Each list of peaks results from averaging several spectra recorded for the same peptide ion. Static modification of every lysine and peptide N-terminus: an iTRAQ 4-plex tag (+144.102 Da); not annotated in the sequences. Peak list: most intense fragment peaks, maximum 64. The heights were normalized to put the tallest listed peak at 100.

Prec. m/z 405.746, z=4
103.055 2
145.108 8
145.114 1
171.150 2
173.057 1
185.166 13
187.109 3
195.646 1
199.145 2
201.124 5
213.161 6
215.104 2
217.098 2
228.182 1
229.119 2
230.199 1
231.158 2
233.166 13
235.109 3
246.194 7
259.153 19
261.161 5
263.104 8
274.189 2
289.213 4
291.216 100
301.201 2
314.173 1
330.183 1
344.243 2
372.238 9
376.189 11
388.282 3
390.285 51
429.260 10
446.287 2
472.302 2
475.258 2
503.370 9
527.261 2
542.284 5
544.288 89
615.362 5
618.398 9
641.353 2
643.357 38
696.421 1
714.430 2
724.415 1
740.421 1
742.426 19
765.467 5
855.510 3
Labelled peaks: whole tag at 145.108, internal VV-CO at 171.150, internal GD at 173.057, internal VL-CO at 185.166, internal DV-CO at 187.109, y_2++ at 195.646, internal VV at 199.145, internal DI-CO at 201.124, internal VL at 213.161, internal DV at 215.104, internal DI at 229.119, a_1 at 231.158, internal LF-CO at 233.166, internal FD-CO at 235.109, b_1 at 259.153, internal LF at 261.161, internal FD at 263.104, y_1-NH3 at 274.189, y_1 at 291.216, internal DVV at 314.173, a_2 at 344.243, b_2 at 372.238, internal LFD at 376.189, y_2 at 390.285, b_3 at 429.260, internal VLFD at 475.258, y_3 at 503.370, b_4-NH3 at 527.261, b_4 at 544.288, a_5 at 615.362, y_4 at 618.398, b_5 at 643.357, a_6 at 714.430, b_6-H2O at 724.415, b_6 at 742.426, y_5 at 765.467, b_7 at 855.510
Potential peptides:
- NLGDVVLFDIVK: 99%
Mods: only the fixed ones
Elemental formula: C70[13C]6H126N16[15N]2O20
Bond coverage: 11 of 11

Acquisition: The biological material was derived from Plasmodium falciparum. Fragmentation method: HCD.